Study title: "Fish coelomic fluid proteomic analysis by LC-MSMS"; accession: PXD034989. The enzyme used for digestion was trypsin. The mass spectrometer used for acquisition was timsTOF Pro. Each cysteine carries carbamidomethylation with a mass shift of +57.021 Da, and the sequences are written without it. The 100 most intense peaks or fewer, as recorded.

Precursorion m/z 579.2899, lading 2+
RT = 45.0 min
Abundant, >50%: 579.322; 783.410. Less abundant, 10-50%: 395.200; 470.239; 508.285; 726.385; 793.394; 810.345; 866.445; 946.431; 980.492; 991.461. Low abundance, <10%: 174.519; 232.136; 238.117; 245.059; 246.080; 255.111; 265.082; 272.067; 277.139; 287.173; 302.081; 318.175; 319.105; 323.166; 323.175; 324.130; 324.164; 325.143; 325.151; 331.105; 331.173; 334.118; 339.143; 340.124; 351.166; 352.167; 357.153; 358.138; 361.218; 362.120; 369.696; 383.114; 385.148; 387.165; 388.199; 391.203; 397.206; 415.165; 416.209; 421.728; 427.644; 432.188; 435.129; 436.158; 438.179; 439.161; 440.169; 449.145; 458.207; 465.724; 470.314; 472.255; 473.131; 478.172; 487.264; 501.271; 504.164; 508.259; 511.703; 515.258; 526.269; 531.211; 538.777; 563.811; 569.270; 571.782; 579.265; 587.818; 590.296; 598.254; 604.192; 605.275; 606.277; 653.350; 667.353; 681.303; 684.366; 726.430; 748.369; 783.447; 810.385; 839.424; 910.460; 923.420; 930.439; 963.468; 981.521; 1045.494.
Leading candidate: LNM[+15.9949]GFAIYGR (secure)
Modified residues: oxidation on M3
Theoretical neutral mass: 1156.5699 Da
Precursor error: -4.0 ppm
Intensity explained: 38%
Bonds covered: 6 of 9
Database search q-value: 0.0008
Source protein: chitinase (LOC116043514, A0A8D0AGS5)
Position in protein: 260-269
What each peak is: 232.136 -> y2; 319.105 -> NM[+15.9949]G internal; 357.153 -> b3-H2O; 358.138 -> b3-NH3; 395.200 -> y3; 415.165 -> b4-NH3; 432.188 -> b4; 465.724 -> y8++; 508.285 -> y4; 515.258 -> b5-CH4SO; 726.385 -> y6; 783.410 -> y7; 866.445 -> y8-CH4SO; 930.439 -> y8